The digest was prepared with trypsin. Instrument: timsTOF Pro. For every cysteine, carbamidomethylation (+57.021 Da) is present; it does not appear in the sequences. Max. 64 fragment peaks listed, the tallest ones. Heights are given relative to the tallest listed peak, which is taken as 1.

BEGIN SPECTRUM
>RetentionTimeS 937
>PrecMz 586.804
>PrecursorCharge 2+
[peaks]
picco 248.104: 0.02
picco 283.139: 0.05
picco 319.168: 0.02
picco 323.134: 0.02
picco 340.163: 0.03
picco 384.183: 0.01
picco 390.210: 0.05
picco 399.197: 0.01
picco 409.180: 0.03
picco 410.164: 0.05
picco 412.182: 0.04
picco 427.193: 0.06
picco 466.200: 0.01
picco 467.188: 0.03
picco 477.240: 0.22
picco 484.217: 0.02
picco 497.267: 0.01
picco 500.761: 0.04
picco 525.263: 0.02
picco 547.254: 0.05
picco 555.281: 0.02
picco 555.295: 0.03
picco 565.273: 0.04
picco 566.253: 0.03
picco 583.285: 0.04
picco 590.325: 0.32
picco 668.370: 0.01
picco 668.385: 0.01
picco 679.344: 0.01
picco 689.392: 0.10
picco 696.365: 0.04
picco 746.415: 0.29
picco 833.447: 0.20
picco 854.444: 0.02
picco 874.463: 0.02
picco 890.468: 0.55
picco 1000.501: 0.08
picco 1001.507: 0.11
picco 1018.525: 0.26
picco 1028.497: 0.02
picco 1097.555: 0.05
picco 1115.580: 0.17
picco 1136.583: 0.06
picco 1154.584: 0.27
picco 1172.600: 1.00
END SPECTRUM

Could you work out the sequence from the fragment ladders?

Precursor (2+) at m/z 586.804: neutral mass 1171.593 Da.

y ions, from the C-terminus, starting at water plus a proton (19.018):
y? 319.168: +300.150 = a gap, not read here
y? 390.210: +71.042 = A
y? 477.240: +87.030 = S
y? 590.325: +113.085 = L/I
y? 689.392: +99.067 = V
y? 746.415: +57.023 = G
y? 833.447: +87.032 = S
y? 890.468: +57.021 = G
y? 1018.525: +128.057 = Q
y? 1115.580: +97.055 = P
From the final y ion to the full peptide (MH+): 57.02 = G

b ions read from the N-terminal end; the starting point is a proton (1.007):
b? 283.139: +282.132 = a gap, not read here
b? 340.163: +57.024 = G
b? 427.193: +87.030 = S
b? 484.217: +57.024 = G
b? 583.285: +99.068 = V
b? 696.365: +113.080 = L/I
b? 854.444: +158.079 = perhaps A + S, or G + T (order unknown)
Subtract the last b ion from the whole peptide (MH+, less water): 300.15 = a gap, not read here

Putting the steps together: GPQGSGVLSA[300.150 Da]. This is not a full sequence. L stands for leucine or isoleucine, which have the same mass.

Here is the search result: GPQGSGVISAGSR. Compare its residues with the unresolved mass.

- GSR: calculated 300.155, observed 300.150
The whole peptide comes to 1171.595 Da, against 1171.593 measured.

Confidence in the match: secure, 99%
Fragment assignments: 283.139 [b3], 319.168 [y3], 323.134 [b4-NH3], 340.163 [b4], 390.210 [y4], 399.197 [a5], 409.180 [b5-H2O], 410.164 [b5-NH3], 427.193 [b5], 466.200 [b6-H2O], 467.188 [b6-NH3], 477.240 [y5], 484.217 [b6], 500.761 [y11-H2O++], 565.273 [b7-H2O], 566.253 [b7-NH3], 583.285 [b7], 590.325 [y6], 668.370 [a8], 679.344 [b8-NH3], 689.392 [y7], 696.365 [b8], 746.415 [y8], 833.447 [y9], 854.444 [b10], 890.468 [y10], 1001.507 [y11-NH3], 1018.525 [y11], 1115.580 [y12], 1172.600 [precursor]